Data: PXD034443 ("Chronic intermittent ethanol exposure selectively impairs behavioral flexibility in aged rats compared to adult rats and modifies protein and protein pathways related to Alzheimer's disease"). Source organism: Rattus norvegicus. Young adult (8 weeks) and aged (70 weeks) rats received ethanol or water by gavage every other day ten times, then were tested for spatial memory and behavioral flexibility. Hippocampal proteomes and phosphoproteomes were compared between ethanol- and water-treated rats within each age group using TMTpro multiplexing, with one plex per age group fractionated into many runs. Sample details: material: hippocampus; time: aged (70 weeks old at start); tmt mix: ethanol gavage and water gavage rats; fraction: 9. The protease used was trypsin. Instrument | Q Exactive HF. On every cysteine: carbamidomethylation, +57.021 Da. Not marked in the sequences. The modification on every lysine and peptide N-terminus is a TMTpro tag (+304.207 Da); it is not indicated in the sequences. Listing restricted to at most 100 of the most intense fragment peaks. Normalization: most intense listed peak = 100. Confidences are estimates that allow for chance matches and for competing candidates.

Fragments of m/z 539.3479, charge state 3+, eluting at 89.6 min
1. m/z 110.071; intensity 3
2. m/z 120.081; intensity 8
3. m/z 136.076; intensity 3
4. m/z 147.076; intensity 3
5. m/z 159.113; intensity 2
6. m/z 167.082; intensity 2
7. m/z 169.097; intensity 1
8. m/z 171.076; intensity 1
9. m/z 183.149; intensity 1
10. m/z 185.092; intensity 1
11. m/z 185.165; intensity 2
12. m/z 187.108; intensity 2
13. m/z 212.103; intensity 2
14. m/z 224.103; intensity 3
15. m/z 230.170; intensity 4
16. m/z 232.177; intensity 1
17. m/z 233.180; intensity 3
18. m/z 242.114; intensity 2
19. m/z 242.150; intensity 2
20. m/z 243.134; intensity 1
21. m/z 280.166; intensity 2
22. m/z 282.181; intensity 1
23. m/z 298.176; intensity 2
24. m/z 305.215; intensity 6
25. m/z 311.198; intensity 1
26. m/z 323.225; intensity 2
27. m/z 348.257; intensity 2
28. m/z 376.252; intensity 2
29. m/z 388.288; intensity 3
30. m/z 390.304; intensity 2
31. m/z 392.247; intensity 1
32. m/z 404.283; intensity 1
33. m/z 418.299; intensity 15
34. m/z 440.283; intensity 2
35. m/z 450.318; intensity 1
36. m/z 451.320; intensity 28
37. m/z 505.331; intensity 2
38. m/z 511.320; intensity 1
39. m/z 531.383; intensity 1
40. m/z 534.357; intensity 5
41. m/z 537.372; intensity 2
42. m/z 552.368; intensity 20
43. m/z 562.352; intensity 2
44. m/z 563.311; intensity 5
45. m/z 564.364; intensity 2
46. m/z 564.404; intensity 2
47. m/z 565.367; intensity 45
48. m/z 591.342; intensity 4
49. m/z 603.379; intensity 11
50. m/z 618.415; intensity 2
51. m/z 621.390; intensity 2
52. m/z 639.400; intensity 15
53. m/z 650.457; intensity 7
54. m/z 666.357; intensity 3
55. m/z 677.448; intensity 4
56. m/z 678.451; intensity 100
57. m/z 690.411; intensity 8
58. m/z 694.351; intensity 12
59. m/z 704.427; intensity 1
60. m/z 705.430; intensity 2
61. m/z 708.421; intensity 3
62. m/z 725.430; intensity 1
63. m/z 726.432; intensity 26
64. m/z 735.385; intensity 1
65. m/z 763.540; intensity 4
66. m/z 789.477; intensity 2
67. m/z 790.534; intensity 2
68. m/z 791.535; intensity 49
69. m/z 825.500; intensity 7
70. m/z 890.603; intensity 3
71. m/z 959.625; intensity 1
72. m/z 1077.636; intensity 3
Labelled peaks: {"b3": 678.451, "b4": 791.535, "b2": 565.367, "y1": 451.320, "y4": 726.432, "y2": 552.368, "b1": 418.299, "y3": 639.400, "F immonium": 120.081, "a3": 650.457, "y5": 825.500, "tag ion": 305.215, "y2-H2O": 534.357, "a4": 763.540, "b5": 890.603, "y4-H2O": 708.421, "a1": 390.304, "internal VS": 187.108, "a2": 537.372, "internal VS-CO": 159.113, "y3-H2O": 621.390, "b6-H2O": 959.625, "internal VS-H2O": 169.097, "y3-H2O^2+": 311.198}
Proposed peptide: LFLIVSSTK
Probability: 99%
Modified residues: only the fixed ones
Monoisotopic mass: 1615.0206 Da
Bonds covered: 8 of 8